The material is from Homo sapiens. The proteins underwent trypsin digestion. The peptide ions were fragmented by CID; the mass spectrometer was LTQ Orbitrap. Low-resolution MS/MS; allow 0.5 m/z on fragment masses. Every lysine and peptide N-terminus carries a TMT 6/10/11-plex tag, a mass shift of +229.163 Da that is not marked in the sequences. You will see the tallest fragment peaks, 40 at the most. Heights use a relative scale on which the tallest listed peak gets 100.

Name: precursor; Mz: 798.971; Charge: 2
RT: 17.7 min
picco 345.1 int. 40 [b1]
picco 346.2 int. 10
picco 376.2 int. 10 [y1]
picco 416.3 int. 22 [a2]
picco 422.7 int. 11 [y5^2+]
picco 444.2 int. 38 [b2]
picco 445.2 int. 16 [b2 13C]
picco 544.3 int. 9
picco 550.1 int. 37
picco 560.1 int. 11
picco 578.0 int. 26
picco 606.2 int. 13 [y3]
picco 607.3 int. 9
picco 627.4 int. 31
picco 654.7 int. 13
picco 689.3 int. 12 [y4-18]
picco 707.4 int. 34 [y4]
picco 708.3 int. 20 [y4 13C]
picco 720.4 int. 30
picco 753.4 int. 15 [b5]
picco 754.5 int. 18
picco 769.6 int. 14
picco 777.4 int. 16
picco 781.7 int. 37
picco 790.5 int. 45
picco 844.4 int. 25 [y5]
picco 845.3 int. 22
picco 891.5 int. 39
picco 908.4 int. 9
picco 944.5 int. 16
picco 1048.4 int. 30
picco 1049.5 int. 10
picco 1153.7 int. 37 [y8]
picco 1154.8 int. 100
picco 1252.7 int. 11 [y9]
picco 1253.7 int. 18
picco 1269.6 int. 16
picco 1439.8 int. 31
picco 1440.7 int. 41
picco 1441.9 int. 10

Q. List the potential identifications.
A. {"DVPIVHTETK": "high, 99%"}